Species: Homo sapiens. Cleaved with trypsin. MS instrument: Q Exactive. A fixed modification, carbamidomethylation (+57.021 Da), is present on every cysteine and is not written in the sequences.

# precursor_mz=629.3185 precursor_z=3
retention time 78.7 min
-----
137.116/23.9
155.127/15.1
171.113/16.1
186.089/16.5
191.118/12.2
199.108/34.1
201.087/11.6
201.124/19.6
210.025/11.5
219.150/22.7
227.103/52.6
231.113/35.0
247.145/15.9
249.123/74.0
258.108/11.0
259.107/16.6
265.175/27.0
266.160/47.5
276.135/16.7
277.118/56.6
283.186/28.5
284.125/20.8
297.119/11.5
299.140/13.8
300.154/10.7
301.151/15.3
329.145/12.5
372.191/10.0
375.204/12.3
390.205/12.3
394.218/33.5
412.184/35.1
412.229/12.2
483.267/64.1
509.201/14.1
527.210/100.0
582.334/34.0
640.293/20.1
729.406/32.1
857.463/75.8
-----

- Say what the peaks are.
  y1 +K[Label:13C(6)15N(2)] at 155.127; y2 +Q at 283.186; y3 +E at 412.229; y4 +A at 483.267; y5 +V at 582.334; y6 +F at 729.406; y8 +GA at 857.463; b2 +EF at 277.118; b3 +L at 390.205; y1-H2O at 137.116; y2-H2O at 265.175; y2-NH3 at 266.160; y3-H2O at 394.218; b2-H2O at 259.107; b3-H2O at 372.191; a2 at 249.123; int IG at 171.113; int GQ at 186.089; int PE-CO at 199.108; int AE at 201.087; int FV-CO at 219.150; int PE at 227.103; int FV at 247.145; int EQ at 258.108; int GAF at 276.135; int PEG at 284.125; int VAE at 300.154; int AEQ at 329.145; int GAFV at 375.204; int PEGQ at 412.184; int PEGQD at 527.210; int PEGQDI at 640.293

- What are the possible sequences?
  EFLPEGQDIGAFVAEQK[Label:13C(6)15N(2)]
How sure: 0.99